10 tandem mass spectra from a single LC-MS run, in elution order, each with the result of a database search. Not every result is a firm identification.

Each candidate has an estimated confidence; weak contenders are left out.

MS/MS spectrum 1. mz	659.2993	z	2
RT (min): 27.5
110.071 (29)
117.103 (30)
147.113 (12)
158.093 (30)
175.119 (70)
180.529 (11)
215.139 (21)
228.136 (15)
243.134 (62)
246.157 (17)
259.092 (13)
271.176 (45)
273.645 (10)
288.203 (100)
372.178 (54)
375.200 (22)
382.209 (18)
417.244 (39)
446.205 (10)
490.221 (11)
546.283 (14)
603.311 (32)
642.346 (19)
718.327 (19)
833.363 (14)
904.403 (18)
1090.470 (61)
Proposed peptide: VQGEADDLDEAR [near certain]
Mods: none
Monoisotopic mass: 1316.5844 Da
Share of listed intensity explained: 36%
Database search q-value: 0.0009
Specificity: one end was not made by the enzyme
Stretches of unproven order: V1-Q2, G3-E4
Explained peaks: 175.119 y1, 246.157 y2, 375.200 y3, 490.221 y4, 603.311 y5, 833.363 y7, 904.403 y8, 1090.470 y10, 228.136 b2, 158.093 y1-NH3

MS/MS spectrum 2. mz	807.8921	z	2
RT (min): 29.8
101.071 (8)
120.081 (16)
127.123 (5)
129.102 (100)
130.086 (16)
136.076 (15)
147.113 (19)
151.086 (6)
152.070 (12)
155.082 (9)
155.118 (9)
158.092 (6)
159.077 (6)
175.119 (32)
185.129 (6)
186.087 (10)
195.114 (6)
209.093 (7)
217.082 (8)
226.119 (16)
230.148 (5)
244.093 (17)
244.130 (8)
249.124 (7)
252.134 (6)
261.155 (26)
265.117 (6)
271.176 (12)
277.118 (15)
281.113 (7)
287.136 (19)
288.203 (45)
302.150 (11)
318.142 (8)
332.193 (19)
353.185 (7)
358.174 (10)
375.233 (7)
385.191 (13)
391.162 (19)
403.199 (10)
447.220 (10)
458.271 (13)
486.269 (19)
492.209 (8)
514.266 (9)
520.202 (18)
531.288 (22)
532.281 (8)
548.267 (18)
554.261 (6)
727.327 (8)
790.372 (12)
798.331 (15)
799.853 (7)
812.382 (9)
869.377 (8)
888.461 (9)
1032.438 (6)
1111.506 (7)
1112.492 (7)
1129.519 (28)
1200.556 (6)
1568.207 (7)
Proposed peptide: KTGQAP[Oxidation]GFTYTDANK [toss-up]
Explained peaks: 147.113 y1, 261.155 y2, 332.193 y3, 447.220 y4, 548.267 y5, 812.382 y7, 1129.519 y10, 1200.556 y11, 230.148 b2, 486.269 b5, 129.102 y1-H2O, 130.086 y1-NH3, 244.130 y2-NH3, 1111.506 y10-H2O, 1112.492 y10-NH3, 458.271 a5, 287.136 internal-TGQ, 318.142 internal-P[Oxidation]GF, 358.174 internal-TGQA, 101.071 imm. Q, 120.081 imm. F, 136.076 imm. Y

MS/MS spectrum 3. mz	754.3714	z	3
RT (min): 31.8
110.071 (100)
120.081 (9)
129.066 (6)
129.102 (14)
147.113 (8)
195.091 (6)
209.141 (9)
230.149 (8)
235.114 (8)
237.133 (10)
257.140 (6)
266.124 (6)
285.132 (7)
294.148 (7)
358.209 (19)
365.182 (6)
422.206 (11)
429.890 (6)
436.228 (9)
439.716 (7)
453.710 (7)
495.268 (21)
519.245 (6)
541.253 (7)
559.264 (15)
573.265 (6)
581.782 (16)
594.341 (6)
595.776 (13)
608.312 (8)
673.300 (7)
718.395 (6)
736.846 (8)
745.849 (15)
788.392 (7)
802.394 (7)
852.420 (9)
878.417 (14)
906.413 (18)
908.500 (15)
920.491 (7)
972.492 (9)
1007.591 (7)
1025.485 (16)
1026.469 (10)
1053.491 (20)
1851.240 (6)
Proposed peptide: AGNN[Deamidated]GTRPHFHVSNLVHGAM[Oxidation]K [likely]; or AGN[Deamidated]NGTRPHFHVSNLVHGAM[Oxidation]K [long shot]
Localization is not certain.
Explained peaks, taking the likeliest candidate: 147.113 y1, 294.148 y2, 365.182 y3, 422.206 y4, 559.264 y5, 972.492 y9, 129.066 b2, 906.413 b9, 453.710 b9^2, 1053.491 b10, 595.776 b11^2, 745.849 b14^2, 802.394 b15^2, 129.102 y1-H2O, 230.149 y2-CH4SO, 358.209 y4-CH4SO, 495.268 y5-CH4SO, 908.500 y9-CH4SO, 736.846 b14-H2O^2, 878.417 a9, 1025.485 a10, 209.141 internal-HV-CO, 237.133 internal-HV, 266.124 internal-HGA, 519.245 internal-PHFH, 110.071 imm. H, 120.081 imm. F

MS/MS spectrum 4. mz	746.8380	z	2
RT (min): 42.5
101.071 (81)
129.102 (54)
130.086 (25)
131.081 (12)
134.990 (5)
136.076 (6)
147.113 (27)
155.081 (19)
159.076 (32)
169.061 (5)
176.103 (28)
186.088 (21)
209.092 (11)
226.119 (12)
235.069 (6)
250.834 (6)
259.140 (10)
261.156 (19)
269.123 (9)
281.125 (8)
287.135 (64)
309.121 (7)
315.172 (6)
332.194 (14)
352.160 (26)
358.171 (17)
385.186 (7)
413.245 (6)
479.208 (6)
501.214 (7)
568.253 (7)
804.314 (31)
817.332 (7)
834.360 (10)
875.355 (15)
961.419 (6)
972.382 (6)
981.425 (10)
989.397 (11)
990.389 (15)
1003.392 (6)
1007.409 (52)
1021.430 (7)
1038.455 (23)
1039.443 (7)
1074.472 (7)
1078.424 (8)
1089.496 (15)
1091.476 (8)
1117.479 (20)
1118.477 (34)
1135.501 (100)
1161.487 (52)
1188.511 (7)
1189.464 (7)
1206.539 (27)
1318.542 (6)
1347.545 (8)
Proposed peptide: TGQAPGFTYTDANK plus a sodium ion in place of a proton (+21.982 Da), site not determined [very likely]
Explained peaks: 147.113 y1, 261.156 y2, 332.194 y3, 834.360 y7, 981.425 y8, 1038.455 y9, 1135.501 y10, 568.253 y10^2, 1206.539 y11, 159.076 b2, 287.135 b3, 358.171 b4, 1161.487 b11, 129.102 y1-H2O, 130.086 y1-NH3, 817.332 y7-NH3, 1021.430 y9-NH3, 1117.479 y10-H2O, 1118.477 y10-NH3, 269.123 b3-H2O, 131.081 a2, 259.140 a3, 155.081 internal-PG, 186.088 internal-GQ, 226.119 internal-APG, 101.071 imm. Q, 136.076 imm. Y

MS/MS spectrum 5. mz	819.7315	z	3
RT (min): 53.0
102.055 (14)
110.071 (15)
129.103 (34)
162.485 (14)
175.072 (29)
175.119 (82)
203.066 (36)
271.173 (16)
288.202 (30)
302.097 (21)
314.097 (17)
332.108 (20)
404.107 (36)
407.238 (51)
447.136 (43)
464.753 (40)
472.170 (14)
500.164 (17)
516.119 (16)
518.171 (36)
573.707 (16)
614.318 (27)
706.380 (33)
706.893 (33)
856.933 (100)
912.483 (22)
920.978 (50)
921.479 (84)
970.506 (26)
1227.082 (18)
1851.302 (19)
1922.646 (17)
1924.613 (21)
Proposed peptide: DSEDAVKGEDIAAEVN[Deamidated]RNPGTIR [very likely]; or DSEDAVKGEDIAAEVNRN[Deamidated]PGTIR [long shot]
Localization is not certain.
Mods: deamidation on N16
Monoisotopic mass: 2456.1779 Da
Share of listed intensity explained: 74%
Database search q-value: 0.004
Stretches of unproven order: D1-S2, G8-D10, I11-A12, A13-V15, R17-T21
Explained peaks, taking the likeliest candidate: 175.119 y1, 288.202 y2, 407.238 y7^2, 464.753 y8^2, 614.318 y11^2, 706.380 y13^2, 856.933 y16^2, 920.978 y17^2, 970.506 y18^2, 203.066 b2, 332.108 b3, 447.136 b4, 518.171 b5, 271.173 y2-NH3, 314.097 b3-H2O, 500.164 b5-H2O, 175.072 a2, 302.097 internal-GED, 102.055 imm. E, 921.479 y17^2 M+1

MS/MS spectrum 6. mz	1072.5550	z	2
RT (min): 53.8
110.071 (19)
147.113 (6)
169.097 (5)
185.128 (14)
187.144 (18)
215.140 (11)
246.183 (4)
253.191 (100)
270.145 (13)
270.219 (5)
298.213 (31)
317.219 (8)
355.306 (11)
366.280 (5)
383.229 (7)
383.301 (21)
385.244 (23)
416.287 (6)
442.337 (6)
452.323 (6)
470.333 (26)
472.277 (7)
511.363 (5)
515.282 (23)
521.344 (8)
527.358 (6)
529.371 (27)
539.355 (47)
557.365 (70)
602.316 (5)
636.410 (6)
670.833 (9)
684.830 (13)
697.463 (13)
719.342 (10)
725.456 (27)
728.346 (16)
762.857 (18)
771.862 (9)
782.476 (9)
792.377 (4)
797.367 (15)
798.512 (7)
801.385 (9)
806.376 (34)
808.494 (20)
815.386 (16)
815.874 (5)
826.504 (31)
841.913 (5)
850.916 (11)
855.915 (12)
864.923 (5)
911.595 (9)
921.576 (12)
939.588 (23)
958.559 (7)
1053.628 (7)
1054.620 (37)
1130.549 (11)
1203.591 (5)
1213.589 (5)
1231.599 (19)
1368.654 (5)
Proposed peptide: TIEEIREMQTHSSSVVAVK [near certain]
Mods: none
Monoisotopic mass: 2143.0943 Da
Share of listed intensity explained: 25%
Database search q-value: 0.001
Specificity: one end was not made by the enzyme
Stretches of unproven order: T1-I2, E3-Q9
Explained peaks: 147.113 y1, 246.183 y2, 317.219 y3, 416.287 y4, 215.140 b2, 1130.549 b9, 1231.599 b10, 1368.654 b11, 684.830 b11^2, 728.346 b12^2, 771.862 b13^2, 815.386 b14^2, 864.923 b15^2, 1213.589 b10-H2O, 719.342 b12-H2O^2, 762.857 b13-H2O^2, 806.376 b14-H2O^2, 855.915 b15-H2O^2, 187.144 a2, 110.071 imm. H

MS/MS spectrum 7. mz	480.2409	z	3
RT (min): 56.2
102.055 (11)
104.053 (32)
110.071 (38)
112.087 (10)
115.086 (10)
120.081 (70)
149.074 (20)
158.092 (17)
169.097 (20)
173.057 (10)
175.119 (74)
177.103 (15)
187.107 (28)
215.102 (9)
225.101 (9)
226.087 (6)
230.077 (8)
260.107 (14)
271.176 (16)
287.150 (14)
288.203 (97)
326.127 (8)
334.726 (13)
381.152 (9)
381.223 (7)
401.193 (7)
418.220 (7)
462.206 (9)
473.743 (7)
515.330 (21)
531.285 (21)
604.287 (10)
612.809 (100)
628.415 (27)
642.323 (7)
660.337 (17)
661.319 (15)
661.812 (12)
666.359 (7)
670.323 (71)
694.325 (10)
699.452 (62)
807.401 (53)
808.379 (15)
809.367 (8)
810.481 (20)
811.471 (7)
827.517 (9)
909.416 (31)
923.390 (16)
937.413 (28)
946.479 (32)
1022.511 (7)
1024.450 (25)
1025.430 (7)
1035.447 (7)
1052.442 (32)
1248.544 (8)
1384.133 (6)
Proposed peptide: VDGGFRFENEIR [near certain]
Mods: none
Monoisotopic mass: 1437.7001 Da
Share of listed intensity explained: 54%
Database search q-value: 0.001
Specificity: one end was not made by the enzyme
Stretches of unproven order: G3-R6, N9-E10
Explained peaks: 175.119 y1, 288.203 y2, 531.285 y4, 660.337 y5, 807.401 y6, 612.809 y10^2, 670.323 y11^2, 215.102 b2, 158.092 y1-NH3, 271.176 y2-NH3, 642.323 y5-H2O, 946.479 y7-NH3, 473.743 y7-NH3^2, 661.319 y11-H2O^2, 661.812 y11-NH3^2, 187.107 a2, 173.057 internal-DG, 230.077 internal-DGG, 418.220 internal-GGFR, 102.055 imm. E, 112.087 imm. R-NH3, 120.081 imm. F

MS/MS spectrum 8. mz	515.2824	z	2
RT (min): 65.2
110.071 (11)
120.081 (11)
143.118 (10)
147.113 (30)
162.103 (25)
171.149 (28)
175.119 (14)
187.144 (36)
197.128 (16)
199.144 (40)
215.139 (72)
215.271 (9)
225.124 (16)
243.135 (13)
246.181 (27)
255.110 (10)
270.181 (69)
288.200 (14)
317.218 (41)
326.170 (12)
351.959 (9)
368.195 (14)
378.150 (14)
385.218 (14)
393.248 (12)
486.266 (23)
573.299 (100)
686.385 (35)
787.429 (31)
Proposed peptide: ELTLSTID[Dehydrated]R [very likely]
Mods: dehydration on D8
Monoisotopic mass: 1028.5502 Da
Share of listed intensity explained: 47%
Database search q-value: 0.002
Stretches of unproven order: E1-L2, I7-D8
Explained peaks: 175.119 y1, 385.218 y3, 486.266 y4, 573.299 y5, 686.385 y6, 787.429 y7, 243.135 b2, 255.110 y2-NH3, 368.195 y3-NH3, 225.124 b2-H2O, 326.170 b3-H2O, 215.139 a2

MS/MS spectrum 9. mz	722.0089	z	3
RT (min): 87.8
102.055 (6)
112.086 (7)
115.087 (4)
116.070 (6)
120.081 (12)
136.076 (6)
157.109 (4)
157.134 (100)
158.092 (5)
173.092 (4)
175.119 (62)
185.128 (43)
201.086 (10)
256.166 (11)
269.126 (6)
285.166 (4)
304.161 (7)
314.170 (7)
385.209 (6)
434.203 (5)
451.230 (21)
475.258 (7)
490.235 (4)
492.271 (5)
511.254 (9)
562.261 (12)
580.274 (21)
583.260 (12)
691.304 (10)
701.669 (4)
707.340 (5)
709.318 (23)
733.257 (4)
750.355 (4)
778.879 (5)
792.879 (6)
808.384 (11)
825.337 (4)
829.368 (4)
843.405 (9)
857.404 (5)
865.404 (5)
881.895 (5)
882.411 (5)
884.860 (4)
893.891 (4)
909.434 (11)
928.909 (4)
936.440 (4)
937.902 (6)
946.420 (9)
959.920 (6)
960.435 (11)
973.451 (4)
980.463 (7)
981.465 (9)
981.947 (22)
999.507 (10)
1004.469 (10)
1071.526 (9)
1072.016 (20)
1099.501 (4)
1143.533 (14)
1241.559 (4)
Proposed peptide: ALAELTERDYATVEEFER with a sodium ion in place of a proton (+21.982 Da); the site is not settled [very likely]
Explained peaks: 175.119 y1, 304.161 y2, 451.230 y3, 580.274 y4, 709.318 y5, 808.384 y6, 909.434 y7, 980.463 y8, 1143.533 y9, 185.128 b2, 256.166 b3, 385.209 b4, 511.254 b9^2, 792.879 b14^2, 857.404 b15^2, 157.109 y1-H2O, 158.092 y1-NH3, 434.203 y3-NH3, 562.261 y4-H2O, 691.304 y5-H2O, 881.895 y14-NH3^2, 946.420 y15-NH3^2, 981.947 y16-NH3^2, 1004.469 b9-NH3, 157.134 a2, 173.092 internal-AT, 201.086 internal-AE, 314.170 internal-LAE, 102.055 imm. E, 112.086 imm. R-NH3, 120.081 imm. F, 136.076 imm. Y

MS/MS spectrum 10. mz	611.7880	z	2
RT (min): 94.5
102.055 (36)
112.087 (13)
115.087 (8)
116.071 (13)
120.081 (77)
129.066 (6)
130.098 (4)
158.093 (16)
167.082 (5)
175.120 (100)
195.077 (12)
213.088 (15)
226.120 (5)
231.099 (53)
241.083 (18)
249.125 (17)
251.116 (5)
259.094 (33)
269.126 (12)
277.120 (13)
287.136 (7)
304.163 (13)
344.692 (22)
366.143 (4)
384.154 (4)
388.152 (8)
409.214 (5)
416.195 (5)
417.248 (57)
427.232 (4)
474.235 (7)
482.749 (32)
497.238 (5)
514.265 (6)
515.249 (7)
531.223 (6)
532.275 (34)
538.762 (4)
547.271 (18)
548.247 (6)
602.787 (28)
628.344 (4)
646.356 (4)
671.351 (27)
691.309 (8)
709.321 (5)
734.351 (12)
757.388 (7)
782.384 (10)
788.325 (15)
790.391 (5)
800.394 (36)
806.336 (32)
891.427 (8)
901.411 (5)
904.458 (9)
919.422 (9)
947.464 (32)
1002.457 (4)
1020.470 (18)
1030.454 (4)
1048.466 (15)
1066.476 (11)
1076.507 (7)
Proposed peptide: EEFERDLER [near certain]
Mods: none
Monoisotopic mass: 1221.5626 Da
Share of listed intensity explained: 82%
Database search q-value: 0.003
Specificity: one end was not made by the enzyme
Stretches of unproven order: none
Explained peaks: 175.120 y1, 304.163 y2, 417.248 y3, 532.275 y4, 344.692 y5^2, 409.214 y6^2, 482.749 y7^2, 547.271 y8^2, 259.094 b2, 691.309 b5, 806.336 b6, 919.422 b7, 1048.466 b8, 158.093 y1-NH3, 287.136 y2-NH3, 514.265 y4-H2O, 515.249 y4-NH3, 671.351 y5-NH3, 800.394 y6-NH3, 947.464 y7-NH3, 474.235 y7-NH3^2, 1076.507 y8-NH3, 538.762 y8-NH3^2, 241.083 b2-H2O, 388.152 b3-H2O, 788.325 b6-H2O, 901.411 b7-H2O, 1030.454 b8-H2O, 102.055 a1, 231.099 a2, 891.427 a7, 1020.470 a8, 602.787 p-H2O^2, 249.125 internal-EF-CO, 277.120 internal-EF, 548.247 internal-FERD, 112.087 imm. R-NH3, 120.081 imm. F

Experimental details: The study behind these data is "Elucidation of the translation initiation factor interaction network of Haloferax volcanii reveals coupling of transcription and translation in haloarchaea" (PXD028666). Taxonomy: Haloferax volcanii. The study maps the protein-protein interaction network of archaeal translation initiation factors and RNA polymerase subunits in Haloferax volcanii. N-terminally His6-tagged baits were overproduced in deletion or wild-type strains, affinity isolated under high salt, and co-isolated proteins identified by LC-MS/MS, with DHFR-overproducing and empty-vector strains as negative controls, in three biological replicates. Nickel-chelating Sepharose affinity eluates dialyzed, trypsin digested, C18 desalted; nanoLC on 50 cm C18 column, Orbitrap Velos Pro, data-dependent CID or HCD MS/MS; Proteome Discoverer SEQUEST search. Proteins were cut into peptides with trypsin. Fragment spectra were generated by HCD and measured on LTQ Orbitrap Velos.